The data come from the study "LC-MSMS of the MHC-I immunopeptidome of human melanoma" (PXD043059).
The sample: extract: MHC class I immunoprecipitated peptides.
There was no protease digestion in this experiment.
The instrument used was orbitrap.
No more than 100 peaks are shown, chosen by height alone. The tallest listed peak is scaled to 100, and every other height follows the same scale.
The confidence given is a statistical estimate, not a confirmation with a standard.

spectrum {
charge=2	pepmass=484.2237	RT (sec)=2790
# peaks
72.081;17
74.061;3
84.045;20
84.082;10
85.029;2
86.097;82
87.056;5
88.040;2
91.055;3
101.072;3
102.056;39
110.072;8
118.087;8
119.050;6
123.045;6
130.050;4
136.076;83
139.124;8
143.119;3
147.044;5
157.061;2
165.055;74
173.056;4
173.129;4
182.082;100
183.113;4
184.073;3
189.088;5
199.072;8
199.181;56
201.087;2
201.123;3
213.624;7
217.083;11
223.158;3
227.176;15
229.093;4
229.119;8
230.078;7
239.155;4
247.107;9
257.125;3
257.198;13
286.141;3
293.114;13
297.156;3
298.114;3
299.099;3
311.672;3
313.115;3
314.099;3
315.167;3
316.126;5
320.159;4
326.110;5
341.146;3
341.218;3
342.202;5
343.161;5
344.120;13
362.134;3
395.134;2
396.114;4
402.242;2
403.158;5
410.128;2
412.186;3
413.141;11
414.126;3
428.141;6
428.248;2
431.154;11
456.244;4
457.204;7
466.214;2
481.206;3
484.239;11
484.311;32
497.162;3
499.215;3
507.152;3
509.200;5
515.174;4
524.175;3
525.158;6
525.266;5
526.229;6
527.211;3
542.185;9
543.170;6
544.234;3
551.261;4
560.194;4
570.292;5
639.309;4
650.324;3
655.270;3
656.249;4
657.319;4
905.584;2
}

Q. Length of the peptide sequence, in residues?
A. The peptide has 9 residues.

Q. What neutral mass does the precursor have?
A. Evaluating 2 × (m/z − 1.00728) gives 966.433 Da.

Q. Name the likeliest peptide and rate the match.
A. {"IIDGGNSEY": 0.99}

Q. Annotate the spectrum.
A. y1 = 182.082, imm Y = 136.076, imm L/I = 86.097, a2 = 199.181, imm E = 102.056, imm E-18 = 84.045, b2 = 227.176, y2-18 = 293.114, int(DGGN) = 344.120, int(SE) = 217.083, int(SE-18) = 199.072, int(ID) = 229.119, int(DGG) = 230.078, b6 = 570.292, int(SE-28) = 189.088, int(IDGG) = 343.161, imm N = 87.056, int(GGNS) = 316.126, b3 = 342.202, int(GGN) = 229.093, b7 = 657.319, b7-18 = 639.309, int(DG) = 173.056, b5 = 456.244, int(ID-28) = 201.123, int(IDG) = 286.141, imm D = 88.040, a5 = 428.248